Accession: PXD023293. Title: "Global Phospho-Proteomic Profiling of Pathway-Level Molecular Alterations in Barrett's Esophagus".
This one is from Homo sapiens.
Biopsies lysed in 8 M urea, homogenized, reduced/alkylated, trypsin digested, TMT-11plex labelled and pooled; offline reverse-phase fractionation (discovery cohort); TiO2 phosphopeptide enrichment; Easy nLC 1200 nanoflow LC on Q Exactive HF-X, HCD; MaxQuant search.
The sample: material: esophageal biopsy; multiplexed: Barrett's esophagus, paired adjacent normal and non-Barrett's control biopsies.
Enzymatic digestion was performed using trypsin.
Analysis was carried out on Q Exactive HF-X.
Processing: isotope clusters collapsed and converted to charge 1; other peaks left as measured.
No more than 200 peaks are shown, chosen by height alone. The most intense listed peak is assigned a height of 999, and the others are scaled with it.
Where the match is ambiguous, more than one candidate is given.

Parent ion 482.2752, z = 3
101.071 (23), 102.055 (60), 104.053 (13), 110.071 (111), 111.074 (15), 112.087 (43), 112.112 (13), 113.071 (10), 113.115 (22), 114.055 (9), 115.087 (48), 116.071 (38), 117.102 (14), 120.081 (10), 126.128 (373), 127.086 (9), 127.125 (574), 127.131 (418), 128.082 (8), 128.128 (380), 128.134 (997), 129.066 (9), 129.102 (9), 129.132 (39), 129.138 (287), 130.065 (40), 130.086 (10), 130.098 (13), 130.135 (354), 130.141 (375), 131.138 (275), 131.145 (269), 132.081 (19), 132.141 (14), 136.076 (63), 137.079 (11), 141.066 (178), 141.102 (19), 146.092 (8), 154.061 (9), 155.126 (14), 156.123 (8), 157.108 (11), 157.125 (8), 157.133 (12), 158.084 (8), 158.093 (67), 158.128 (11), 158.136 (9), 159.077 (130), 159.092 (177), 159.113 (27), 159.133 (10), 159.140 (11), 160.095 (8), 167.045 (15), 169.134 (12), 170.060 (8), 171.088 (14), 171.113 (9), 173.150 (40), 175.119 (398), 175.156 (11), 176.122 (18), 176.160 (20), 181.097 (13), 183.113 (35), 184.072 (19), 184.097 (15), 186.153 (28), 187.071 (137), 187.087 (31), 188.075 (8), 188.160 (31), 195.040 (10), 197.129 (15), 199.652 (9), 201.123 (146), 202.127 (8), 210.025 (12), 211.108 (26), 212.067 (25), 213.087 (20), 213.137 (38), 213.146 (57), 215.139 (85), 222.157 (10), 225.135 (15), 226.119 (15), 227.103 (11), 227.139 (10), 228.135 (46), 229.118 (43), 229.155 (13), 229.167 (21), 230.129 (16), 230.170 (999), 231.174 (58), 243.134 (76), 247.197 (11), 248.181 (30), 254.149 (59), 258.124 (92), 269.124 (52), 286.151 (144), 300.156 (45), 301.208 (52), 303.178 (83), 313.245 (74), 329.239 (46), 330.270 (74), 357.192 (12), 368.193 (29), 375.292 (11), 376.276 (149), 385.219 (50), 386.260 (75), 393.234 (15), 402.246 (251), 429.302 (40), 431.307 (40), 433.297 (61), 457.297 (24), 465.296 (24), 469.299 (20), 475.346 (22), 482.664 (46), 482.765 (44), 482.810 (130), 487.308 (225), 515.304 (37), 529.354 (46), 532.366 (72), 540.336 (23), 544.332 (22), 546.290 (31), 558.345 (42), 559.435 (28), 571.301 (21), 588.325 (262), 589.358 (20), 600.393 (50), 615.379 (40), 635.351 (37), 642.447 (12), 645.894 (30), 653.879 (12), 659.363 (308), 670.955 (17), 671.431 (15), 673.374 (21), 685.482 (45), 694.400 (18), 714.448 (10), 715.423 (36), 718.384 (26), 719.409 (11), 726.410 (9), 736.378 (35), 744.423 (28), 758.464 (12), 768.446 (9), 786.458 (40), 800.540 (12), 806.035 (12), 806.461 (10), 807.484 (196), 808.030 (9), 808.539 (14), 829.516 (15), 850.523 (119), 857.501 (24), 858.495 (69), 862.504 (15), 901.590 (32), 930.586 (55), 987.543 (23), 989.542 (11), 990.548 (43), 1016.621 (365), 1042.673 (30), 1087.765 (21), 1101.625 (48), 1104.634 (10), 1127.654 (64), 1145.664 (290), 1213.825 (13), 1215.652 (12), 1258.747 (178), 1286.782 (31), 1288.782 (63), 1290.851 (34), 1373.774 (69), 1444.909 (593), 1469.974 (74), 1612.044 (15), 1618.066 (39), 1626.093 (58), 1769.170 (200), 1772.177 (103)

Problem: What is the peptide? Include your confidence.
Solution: ADLEK[+229.1629]AWVQR, probability 99%

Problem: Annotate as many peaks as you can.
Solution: tag ion = 230.170, tag reporter = 128.134, tag reporter = 127.125, tag reporter = 127.131, y1 = 175.119, tag reporter = 128.128, tag reporter = 130.141, tag reporter = 126.128, y6 = 1016.621, tag reporter = 130.135, y5 = 659.363, y7 = 1145.664, tag reporter = 129.138, tag reporter = 131.138, tag reporter = 131.145, y4 = 588.325, y3 = 402.246, y8 = 1258.747, imm(W) = 159.092, y2-NH3 = 286.151, b2 = 187.071, a2 = 159.077, y2 = 303.178, y9 = 1373.774, y1-NH3 = 158.093, y7-H2O = 1127.654, imm(E) = 102.055, tag ion isotope = 231.174, int. LEK[+229.1629] = 600.393, y3-NH3 = 385.219, b3 = 300.156, imm(R-NH3) = 112.087, int. EK[+229.1629]A = 558.345, b5 = 786.458, int. K[+229.1629]AW = 615.379, tag reporter = 129.132, int. DLEK[+229.1629] = 715.423, int. EK[+229.1629]AW = 744.423, b6 = 857.501, imm(Q) = 101.071, int. EK[+229.1629]A-H2O = 540.336, y4-NH3 = 571.301, y1 isotope = 176.122, int. LEK[+229.1629]A = 671.431, tag reporter isotope = 132.141, a5 = 758.464, int. AWV = 357.192, y1-H2O = 157.108, int. K[+229.1629]AWV = 714.448, b5-H2O = 768.446, b2 isotope = 188.075

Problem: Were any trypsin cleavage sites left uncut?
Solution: 1 altogether: after K5.

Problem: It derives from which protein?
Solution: Spectrin alpha chain, non-erythrocytic 1 (SPTAN1, Q13813), residues 1428 to 1437.

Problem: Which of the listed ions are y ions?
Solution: y1, y2, y3, y4, y5, y6, y7, y8 and y9.

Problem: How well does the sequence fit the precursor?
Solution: 0.0 ppm, based on a calculated m/z of 482.2752.